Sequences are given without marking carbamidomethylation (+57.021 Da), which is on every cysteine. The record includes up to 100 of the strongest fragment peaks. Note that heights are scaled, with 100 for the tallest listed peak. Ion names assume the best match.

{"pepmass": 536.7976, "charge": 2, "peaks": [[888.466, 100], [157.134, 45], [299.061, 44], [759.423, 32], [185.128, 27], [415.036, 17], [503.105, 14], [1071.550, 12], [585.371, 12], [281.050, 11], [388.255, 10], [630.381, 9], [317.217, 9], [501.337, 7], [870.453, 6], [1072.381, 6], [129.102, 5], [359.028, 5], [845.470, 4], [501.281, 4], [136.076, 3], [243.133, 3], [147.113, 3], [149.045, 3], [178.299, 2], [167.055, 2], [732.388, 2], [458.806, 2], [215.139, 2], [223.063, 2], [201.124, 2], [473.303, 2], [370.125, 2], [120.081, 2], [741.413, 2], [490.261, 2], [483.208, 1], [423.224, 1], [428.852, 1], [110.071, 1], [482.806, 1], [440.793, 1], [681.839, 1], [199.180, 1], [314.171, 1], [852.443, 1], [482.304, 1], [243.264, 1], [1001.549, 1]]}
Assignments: 147.113 is y1, 317.217 is y3, 388.255 is y4, 501.337 is y5, 630.381 is y6, 759.423 is y7, 888.466 is y8, 1001.549 is y9, 501.281 is y9++, 185.128 is b2, 314.171 is b3, 129.102 is y1-H2O, 741.413 is y7-H2O, 870.453 is y8-H2O, 157.134 is a2, 215.139 is int(LE-CO), 243.133 is int(LE)
Assignment: ALEEELAGLK
Match probability: 99%
PTMs: none
Molecular formula: C47H81N11O17
Monoisotopic mass: 1071.5812 Da
Precursor mass error: -0.5 ppm
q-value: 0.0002
Protein: Structural maintenance of chromosomes protein 2 (SMC2, O95347)
Position in protein: 697-706
Measured neutral mass: 1071.581 Da
Stretches of unproven order: G8-L9

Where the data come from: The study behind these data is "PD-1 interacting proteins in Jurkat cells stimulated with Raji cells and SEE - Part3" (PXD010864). This one is from Homo sapiens. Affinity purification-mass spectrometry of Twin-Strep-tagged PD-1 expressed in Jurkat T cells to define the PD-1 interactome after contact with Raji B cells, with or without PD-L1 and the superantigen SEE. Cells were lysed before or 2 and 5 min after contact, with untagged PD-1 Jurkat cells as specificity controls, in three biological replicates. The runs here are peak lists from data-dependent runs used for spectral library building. Sample details: strain: Jurkat T cells with Raji B cells; material: cell lysate; extract: Strep-Tactin affinity purification of PD-1 complexes. Enzyme used for proteolysis: trypsin. Measured on Orbitrap Fusion Lumos. Multiply charged fragments may be listed at their singly charged m/z, since the data were charge-deconvoluted.